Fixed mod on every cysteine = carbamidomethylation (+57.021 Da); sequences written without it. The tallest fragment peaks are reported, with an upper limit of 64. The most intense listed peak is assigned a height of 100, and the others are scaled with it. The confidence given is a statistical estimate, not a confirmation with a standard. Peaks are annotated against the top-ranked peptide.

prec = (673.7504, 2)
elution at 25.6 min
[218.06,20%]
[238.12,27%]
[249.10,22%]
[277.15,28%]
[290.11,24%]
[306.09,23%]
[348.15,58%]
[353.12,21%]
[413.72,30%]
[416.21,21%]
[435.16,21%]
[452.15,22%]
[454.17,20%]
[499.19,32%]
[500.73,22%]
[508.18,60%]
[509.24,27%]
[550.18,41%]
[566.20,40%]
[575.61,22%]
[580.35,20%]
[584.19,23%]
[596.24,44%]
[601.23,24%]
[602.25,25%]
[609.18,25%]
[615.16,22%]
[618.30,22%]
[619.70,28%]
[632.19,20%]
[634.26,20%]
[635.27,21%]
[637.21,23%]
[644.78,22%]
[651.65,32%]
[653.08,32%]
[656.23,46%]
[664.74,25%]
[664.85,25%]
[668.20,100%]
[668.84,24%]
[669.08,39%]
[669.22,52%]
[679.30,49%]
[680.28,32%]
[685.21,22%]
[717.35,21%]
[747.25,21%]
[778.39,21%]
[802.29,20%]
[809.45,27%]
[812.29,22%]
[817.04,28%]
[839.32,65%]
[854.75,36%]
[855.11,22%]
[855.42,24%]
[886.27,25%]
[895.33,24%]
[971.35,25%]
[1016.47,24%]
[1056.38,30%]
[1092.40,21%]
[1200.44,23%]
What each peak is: y4 at 348.15; y5 +C at 508.18; y6 +C at 668.20; y8 +NL at 895.33; b4 at 452.15; b5 +N at 566.20; b6 +L at 679.30; b7 +C at 839.32; b9 +CG at 1056.38; b11 +SG at 1200.44; a3 at 353.12; precursor-18^2 at 664.74
Call: YGCANLCCGSGQ (firm)
Elemental formula: C51H79N17O20S3; Monoisotopic mass: 1345.4849 Da; Error: +1.0 ppm; Explained intensity: 28%; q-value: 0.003; Protein: 3-ketoacyl-CoA thiolase (NEF87_001314, A0ABY6HRC0); Protein's organism: Candidatus Lokiarchaeum; Order taken from the database: Y1-A4, S10-G11

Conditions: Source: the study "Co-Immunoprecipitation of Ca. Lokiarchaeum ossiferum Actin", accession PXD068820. The sample analysed here came from Candidatus Lokiarchaeum ossiferum. Sample details: material: formaldehyde-crosslinked cell lysate; treatment: IgG beads (control); extract: immunoprecipitation, on-bead digest. The digesting enzyme was trypsin. Data acquired on timsTOF HT.